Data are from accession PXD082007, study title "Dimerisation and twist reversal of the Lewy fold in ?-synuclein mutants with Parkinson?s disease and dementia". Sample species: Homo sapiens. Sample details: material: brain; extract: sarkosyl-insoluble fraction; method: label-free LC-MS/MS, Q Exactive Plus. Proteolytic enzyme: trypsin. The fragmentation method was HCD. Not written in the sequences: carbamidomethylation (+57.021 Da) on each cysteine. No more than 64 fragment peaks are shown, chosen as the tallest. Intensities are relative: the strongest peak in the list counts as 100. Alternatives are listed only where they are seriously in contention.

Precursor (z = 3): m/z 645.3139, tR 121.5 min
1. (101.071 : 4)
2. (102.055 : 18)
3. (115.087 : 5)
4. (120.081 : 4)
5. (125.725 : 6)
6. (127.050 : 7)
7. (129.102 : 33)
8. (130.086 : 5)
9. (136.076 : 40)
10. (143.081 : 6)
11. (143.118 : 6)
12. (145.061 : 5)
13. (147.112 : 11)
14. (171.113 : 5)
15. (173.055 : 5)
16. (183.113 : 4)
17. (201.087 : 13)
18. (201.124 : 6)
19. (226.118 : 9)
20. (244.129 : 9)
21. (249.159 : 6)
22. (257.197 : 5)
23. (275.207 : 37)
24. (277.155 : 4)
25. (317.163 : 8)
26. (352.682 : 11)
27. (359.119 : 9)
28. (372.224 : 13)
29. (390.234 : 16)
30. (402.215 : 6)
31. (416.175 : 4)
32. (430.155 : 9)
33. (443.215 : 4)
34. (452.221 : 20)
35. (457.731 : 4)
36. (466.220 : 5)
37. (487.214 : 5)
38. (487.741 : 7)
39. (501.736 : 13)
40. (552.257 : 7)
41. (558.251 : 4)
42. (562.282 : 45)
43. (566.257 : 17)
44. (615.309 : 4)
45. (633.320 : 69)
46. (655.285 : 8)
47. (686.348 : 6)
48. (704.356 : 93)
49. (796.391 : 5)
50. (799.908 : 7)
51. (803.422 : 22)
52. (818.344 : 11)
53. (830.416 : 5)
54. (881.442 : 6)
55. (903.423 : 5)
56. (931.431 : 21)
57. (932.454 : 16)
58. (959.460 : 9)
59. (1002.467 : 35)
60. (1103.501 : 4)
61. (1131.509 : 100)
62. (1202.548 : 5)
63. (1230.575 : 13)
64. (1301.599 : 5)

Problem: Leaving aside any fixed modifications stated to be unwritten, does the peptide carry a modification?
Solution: No reportable modification.

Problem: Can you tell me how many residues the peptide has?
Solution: A total of 17 residues.

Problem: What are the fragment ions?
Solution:
y1	147.112
y2	275.207
y3	390.234
y5	562.282
y6	633.320
y6²⁺	317.163
y7	704.356
y7²⁺	352.682
y8	803.422
y8²⁺	402.215
y14²⁺	799.908
y15²⁺	881.442
b2	173.055
b5	655.285
b6	818.344
b7	931.431
b7²⁺	466.220
b8	1002.467
b8²⁺	501.736
b9	1131.509
b9²⁺	566.257
b10	1230.575
y1-H2O	129.102
y1-NH3	130.086
y2-H2O	257.197
y3-H2O	372.224
y4-H2O²⁺	244.129
y6-H2O	615.309
y7-H2O	686.348
y9-H2O²⁺	457.731
a2	145.061
int(AA-CO)	115.087
int(AA)	143.081
int(VA-CO)	143.118
int(VA)	171.113
int(AE)	201.087
int(YL-CO)	249.159
int(YL)	277.155
int(AGDD)	359.119
int(GDDK)	416.175
immonium E	102.055
immonium Y	136.076

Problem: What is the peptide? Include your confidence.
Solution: GDYYRYLAEVAAGDDKK
Reliability: 0.99
Also possible: none

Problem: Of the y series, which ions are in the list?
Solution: y1, y2, y3, y5, y6, y7, y8, y14 and y15.

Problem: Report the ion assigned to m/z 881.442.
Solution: Peak at m/z 881.442, assigned y15²⁺: the last 15 residues (YYRYLAEVAAGDDKK), charge 2+.

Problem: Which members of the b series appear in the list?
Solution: b2, b5, b6, b7, b8, b9 and b10.